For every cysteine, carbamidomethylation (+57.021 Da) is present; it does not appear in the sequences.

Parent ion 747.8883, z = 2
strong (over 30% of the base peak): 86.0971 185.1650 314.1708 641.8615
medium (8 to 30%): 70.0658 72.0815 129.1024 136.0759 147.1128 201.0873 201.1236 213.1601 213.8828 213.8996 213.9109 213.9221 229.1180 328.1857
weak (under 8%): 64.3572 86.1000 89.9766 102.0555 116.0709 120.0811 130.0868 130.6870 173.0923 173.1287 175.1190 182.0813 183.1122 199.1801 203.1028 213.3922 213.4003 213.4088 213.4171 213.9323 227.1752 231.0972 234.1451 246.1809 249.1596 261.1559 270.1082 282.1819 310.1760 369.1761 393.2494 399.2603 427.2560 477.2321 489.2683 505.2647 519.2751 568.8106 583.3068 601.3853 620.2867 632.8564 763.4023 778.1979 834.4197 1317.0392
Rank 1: AELLYATLDAAESK
Probability: 99%
PTMs: none
Elemental formula: C66H107N15O24
Explained intensity: 28%
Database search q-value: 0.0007
Protein match: phosphoserine transaminase (CNAG_05398, J9VZE5)
Species: Cryptococcus neoformans
Order not fixed by the main ion series: A1-E2, Y5-A6, T7-L8, A10-E12
What each peak is:
immonium L/I	86.10
immonium E	102.06
y1-18	129.10
y1-17	130.09
immonium Y	136.08
y1	147.11
a2	173.09
b2	201.09
y2	234.15
b3	314.17
a4	399.26
b4	427.26
y5	505.26
y6	620.29
y8	834.42

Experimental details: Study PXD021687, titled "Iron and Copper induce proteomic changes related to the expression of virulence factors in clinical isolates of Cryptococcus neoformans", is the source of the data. Taxon: Cryptococcus neoformans VNI. The proteins underwent trypsin digestion. Which instrument? Q Exactive HF.